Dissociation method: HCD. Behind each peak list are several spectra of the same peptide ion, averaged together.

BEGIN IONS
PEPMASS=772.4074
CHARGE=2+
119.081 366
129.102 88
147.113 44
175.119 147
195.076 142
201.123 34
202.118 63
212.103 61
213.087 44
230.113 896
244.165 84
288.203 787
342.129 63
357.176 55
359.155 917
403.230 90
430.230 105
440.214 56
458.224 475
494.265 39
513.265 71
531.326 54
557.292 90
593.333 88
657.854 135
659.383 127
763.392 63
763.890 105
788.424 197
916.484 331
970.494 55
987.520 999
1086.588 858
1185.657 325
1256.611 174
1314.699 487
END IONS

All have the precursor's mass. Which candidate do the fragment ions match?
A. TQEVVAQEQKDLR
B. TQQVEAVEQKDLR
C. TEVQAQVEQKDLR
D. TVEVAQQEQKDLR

Select A (TQEVVAQEQKDLR).

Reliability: high, 99%
Fragment assignments: 175.119 y1 | 288.203 y2 | 403.230 y3 | 531.326 y4 | 659.383 y5 | 788.424 y6 | 916.484 y7 | 987.520 y8 | 494.265 y8(2+) | 1086.588 y9 | 1185.657 y10 | 593.333 y10(2+) | 1314.699 y11 | 657.854 y11(2+) | 230.113 b2 | 359.155 b3 | 458.224 b4 | 557.292 b5 | 1256.611 b11 | 970.494 y8-NH3 | 212.103 b2-H2O | 213.087 b2-NH3 | 342.129 b3-NH3 | 440.214 b4-H2O | 202.118 a2 | 430.230 a4 | 763.890 p-NH3(2+) | 357.176 int QEV